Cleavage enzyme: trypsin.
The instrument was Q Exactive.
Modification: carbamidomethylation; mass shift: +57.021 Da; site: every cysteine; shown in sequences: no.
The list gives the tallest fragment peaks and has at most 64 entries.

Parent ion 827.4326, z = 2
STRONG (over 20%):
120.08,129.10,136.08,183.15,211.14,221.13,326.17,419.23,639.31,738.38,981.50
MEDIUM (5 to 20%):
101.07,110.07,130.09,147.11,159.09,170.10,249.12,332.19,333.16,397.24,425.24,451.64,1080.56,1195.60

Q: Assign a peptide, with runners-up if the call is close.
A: TFPLDVGSVVGYSGQK
Conf.: near certain, 99%

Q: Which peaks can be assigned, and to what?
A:
326.17: internal PLD
183.15: internal PL-CO
221.13: a2
120.08: imm F
981.50: y10
136.08: imm Y
211.14: internal PL
639.31: y6
129.10: y1-H2O
738.38: y7
419.23: y4
147.11: y1
1195.60: y12
249.12: b2
101.07: imm Q
425.24: internal PLDV
1080.56: y11
130.09: y1-NH3
332.19: y3

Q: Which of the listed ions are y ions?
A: y1, y3, y4, y6, y7, y10, y11 and y12.

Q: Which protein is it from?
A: Prolyl endopeptidase (PREP, A0A9L0R1L6), residues 379 to 394.

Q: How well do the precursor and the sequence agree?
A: Using the theoretical m/z of 827.4278, one obtains an error of +5.8 ppm.

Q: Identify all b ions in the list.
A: b2.